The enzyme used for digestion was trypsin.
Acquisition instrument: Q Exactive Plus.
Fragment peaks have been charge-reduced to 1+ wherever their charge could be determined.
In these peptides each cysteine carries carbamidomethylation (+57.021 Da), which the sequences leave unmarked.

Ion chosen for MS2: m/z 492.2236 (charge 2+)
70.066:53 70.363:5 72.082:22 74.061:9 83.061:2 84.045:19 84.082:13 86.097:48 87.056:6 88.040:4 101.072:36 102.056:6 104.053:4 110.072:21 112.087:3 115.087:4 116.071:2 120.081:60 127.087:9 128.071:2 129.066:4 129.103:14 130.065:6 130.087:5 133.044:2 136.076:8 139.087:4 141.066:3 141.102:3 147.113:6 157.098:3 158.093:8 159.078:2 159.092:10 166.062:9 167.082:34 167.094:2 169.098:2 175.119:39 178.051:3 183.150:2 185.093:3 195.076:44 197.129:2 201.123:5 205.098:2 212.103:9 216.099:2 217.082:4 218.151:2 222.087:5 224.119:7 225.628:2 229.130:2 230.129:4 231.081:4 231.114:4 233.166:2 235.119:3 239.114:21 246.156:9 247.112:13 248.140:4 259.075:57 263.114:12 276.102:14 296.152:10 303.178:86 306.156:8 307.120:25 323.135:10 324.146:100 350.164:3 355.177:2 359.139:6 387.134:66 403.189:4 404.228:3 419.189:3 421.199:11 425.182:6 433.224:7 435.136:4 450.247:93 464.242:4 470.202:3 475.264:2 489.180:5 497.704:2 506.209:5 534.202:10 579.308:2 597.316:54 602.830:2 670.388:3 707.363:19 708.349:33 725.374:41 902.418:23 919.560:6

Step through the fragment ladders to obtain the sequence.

Precursor m/z 492.2236 at 2+ works out to 982.433 Da neutral mass.

Beginning at water plus a proton (19.018), read the y ions from the C-terminus:
y1 175.119: +156.101 = R
y2 246.156: +71.037 = A
y3 303.178: +57.022 = G
y4 450.247: +147.069 = F
y5 597.316: +147.069 = F
y6 725.374: +128.058 = Q
Remainder from the last y ion to MH+: 258.07 = tentatively E + E

The b ions, taken from the N-terminus, build up from a proton (1.007):
b2 259.075: +258.068 = tentatively E + E
b3 387.134: +128.059 = Q
b4 534.202: +147.068 = F

Result: (258.068 Da)QFFGAR, incomplete where a mass is shown.

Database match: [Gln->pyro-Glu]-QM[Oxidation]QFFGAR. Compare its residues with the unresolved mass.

[Gln->pyro-Glu]-QM[Oxidation] accounts for the 258.068 gap (calc. 258.067).
Peptide mass: 982.433 Da (calculated).

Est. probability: 99%
Interpreted peaks:
y4: 450.247
y3: 303.178
b3: 387.134
imm F: 120.081
b2: 259.075
y5: 597.316
b2-CH4SO: 195.076
y6: 725.374
y1: 175.119
imm Q: 101.072
y6-NH3: 708.349
a1: 84.045
int. M[Oxidation]Q: 276.102
b3-CH4SO: 323.135
b4: 534.202
y2: 246.156
y1-NH3: 158.093
y4-NH3: 433.224
a3: 359.139
a4: 506.209
int. GA: 129.066
a2: 231.081
imm M: 104.053
b4-CH4SO: 470.202
imm R-NH3: 112.087
int. FG: 205.098
y2-NH3: 229.130
y4++: 225.628